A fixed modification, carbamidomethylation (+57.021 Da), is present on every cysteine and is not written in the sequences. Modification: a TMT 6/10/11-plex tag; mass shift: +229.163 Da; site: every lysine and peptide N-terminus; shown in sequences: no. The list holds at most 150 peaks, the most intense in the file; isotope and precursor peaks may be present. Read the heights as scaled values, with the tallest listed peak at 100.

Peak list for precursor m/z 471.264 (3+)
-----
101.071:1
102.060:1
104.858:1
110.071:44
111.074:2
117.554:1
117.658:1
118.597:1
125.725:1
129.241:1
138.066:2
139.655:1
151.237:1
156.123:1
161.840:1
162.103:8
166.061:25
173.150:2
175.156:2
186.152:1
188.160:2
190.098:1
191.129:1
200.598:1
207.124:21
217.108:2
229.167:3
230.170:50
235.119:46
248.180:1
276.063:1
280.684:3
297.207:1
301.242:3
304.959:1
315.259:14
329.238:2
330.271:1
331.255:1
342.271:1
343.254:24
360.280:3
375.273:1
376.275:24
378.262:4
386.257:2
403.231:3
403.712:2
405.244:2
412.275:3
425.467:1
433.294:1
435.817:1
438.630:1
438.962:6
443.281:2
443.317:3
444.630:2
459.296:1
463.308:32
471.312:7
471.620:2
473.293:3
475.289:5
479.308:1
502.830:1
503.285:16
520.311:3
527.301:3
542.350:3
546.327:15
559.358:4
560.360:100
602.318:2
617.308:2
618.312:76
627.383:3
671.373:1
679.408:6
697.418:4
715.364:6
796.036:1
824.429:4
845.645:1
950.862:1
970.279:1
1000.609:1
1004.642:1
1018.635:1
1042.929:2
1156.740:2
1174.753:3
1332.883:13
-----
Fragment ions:
  110.071 Imm-H
  111.074 Imm-H M+1
  207.124 internal PH-CO
  230.170 cleaved tag
  235.119 internal PH
  276.063 internal CD
  280.684 y(3)++
  315.259 a(1)
  343.254 b(1)
  376.275 y(1)
  463.308 y(2)
  475.289 a(2)
  503.285 b(2)
  542.350 y(3)-H2O
  560.360 y(3)
  618.312 b(3)
  679.408 y(4)-H2O
  697.418 y(4)
  715.364 b(4)
Best candidate: LCDPHPSK (0.99)
Modifications: only the fixed ones
Chemical formula: C56[13C]8H104N14[15N]2O17S
Calculated monoisotopic mass: 1410.7695 Da
Explained intensity: 72%
Bond coverage: 7 of 7
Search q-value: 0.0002
Protein match: Ubiquitin-protein ligase E3A (UBE3A, Q05086)
Organism: Homo sapiens
Measured neutral mass: 1410.770 Da

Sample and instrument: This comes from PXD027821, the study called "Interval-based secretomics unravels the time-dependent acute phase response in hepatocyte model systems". The sample was obtained from Homo sapiens. Experimental condition: material: secretome (cell culture supernatant). Cleaved with trypsin. Instrument for these spectra: Q Exactive.